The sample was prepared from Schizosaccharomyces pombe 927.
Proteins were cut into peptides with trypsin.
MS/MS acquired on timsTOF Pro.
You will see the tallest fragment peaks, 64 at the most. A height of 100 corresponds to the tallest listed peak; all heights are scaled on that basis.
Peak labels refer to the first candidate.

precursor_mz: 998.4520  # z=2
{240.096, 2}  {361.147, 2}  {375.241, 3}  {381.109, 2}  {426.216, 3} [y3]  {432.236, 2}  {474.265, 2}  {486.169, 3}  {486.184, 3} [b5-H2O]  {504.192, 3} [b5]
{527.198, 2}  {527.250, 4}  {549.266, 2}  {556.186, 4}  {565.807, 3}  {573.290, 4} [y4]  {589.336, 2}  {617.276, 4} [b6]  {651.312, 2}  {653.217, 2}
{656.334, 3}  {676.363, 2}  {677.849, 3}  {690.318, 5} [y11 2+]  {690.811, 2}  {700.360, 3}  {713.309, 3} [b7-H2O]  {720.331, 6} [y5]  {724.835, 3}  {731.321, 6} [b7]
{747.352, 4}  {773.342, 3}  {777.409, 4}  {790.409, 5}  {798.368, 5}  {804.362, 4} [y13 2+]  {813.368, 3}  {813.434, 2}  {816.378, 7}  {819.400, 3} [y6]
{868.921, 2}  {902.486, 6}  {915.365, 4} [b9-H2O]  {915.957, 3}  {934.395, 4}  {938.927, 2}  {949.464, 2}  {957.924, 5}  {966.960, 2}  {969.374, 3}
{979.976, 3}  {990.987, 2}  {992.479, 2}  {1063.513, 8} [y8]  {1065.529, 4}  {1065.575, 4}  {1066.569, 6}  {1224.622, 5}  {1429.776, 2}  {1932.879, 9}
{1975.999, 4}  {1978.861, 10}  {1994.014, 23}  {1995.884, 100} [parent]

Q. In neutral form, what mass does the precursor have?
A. Neutral mass = 2 × (m/z − 1.00728) = 1994.889 Da.

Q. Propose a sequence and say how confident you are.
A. SDVSDLNSDPFVM[+15.9949]FNHR [very strong]